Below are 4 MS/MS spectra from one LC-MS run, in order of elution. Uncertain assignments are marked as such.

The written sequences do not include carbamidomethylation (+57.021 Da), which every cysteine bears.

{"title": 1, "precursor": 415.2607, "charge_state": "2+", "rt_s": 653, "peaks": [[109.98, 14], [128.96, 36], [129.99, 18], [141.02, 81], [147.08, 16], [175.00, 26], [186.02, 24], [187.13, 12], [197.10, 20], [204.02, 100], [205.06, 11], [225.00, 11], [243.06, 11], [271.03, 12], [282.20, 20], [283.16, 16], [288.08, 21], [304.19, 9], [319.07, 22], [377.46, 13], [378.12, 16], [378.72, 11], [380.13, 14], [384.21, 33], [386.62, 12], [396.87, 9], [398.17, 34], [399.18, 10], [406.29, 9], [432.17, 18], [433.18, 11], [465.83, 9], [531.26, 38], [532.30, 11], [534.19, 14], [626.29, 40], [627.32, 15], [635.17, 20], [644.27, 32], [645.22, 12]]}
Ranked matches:
1) GKLVEVGK, probability 0.99
Theoretical neutral mass: 828.5069 Da | Mass error: -0.1 ppm | Cleavages seen: 6 of 7 | Organism: Homo sapiens
Peak annotations:
y1-H2O	128.96
y1	147.08
b2	186.02
y2	204.02
a3	271.03
b4-H2O	380.13
y7(2+)	386.62
b4	398.17
b4 isotope	399.18
precursor-H2O(2+)	406.29
y4	432.17
y5	531.26
y5 isotope	532.30
b6	626.29
y6	644.27
y6 isotope	645.22

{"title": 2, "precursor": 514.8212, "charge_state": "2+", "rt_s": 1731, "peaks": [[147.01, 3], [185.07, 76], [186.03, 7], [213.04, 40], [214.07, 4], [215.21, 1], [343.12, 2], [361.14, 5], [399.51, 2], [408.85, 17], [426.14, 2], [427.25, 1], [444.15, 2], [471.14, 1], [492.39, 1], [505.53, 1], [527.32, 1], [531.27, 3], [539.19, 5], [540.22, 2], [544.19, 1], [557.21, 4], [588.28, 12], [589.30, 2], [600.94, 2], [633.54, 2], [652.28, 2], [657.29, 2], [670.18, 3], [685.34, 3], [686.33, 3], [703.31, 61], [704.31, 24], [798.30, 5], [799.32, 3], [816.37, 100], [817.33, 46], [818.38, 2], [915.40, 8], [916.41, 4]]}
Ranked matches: no reliable match

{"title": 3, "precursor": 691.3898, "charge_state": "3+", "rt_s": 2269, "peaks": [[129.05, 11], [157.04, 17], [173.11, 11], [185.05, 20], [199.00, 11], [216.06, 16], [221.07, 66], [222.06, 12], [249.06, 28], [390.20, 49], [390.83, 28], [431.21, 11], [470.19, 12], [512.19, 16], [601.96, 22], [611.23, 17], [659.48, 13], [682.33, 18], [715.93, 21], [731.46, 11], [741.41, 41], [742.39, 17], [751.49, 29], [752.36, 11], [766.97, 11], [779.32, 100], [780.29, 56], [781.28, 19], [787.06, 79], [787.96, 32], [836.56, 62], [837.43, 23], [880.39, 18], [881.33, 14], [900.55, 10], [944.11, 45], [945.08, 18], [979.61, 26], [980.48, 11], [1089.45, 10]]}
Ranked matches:
1) IASQVAALDLGYKPGVEAIR selected as M+1, probability 0.90
Theoretical neutral mass: 2070.1473 Da | Cleavages seen: 10 of 19
Peak annotations:
a2 or y1-H2O	157.04
b2	185.05
y4-H2O	470.19
y11(2+) or b12(2+)	601.96
y12(2+)	659.48
y13(2+)	715.93
y7	741.41
y7 isotope	742.39
y14(2+)	751.49
y15(2+)	787.06
y16(2+)	836.56
y17(2+)	900.55
y18(2+)	944.11
y19(2+)	979.61
y10	1089.45

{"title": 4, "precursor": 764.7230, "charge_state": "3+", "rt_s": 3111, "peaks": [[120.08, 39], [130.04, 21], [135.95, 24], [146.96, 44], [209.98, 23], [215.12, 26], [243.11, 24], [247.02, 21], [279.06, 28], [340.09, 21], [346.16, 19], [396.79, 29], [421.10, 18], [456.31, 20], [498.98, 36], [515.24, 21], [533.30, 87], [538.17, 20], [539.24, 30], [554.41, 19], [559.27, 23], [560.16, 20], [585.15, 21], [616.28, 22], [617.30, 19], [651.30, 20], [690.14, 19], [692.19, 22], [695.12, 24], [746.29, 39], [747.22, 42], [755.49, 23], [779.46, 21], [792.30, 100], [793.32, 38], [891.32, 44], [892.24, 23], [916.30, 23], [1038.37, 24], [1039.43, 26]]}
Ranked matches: no peptide assigned

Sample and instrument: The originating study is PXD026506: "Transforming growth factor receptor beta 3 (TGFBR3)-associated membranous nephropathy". The specimen is from Homo sapiens. The study looks for the target antigen in a form of membranous nephropathy linked to TGFBR3. Immune complexes were eluted from frozen kidney biopsies with protein G beads, and glomeruli from fixed biopsies were laser-microdissected for proteomics. The sample: extract: protein G immunoprecipitation of immune complexes. For digestion, trypsin was used. The measurements were made on Orbitrap Fusion Lumos. Fragment tolerance: 0.5 m/z.